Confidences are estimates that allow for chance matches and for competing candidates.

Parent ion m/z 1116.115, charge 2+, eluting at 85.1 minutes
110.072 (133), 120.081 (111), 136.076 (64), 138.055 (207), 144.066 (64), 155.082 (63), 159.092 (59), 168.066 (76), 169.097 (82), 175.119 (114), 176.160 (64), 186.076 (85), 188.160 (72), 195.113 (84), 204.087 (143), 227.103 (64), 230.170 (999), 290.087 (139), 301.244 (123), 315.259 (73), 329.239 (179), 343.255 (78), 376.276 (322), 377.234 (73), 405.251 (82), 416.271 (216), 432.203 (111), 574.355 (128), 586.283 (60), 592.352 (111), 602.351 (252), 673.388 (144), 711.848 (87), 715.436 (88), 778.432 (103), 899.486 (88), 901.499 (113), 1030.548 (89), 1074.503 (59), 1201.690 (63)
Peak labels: 230.17: tag ion, 376.28: y1, 602.35: b3, 416.27: b2, 329.24: b1, 574.36: a3, 301.24: a1, 901.50: b6, 592.35: y3, 778.43: y4, 1030.55: b7, 715.44: b4, 1201.69: y9, 159.09: Imm-W
Leading candidate: [+229.1629]-VSWLGEEPVAGVWSEK[+229.1629]
Estimated confidence: 99%
Elemental formula: C98[13C]8H161N21[15N]2O29 | Calculated monoisotopic mass: 2230.2040 Da | Matched intensity: 54% | Backbone bonds with an ion: 9 of 15 | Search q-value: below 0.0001 | Organism: Mus musculus

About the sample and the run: Material from Mus musculus was analysed. Recorded for this sample: material: skeletal muscle. The sample was digested using trypsin. Spectra were acquired on Q Exactive HF.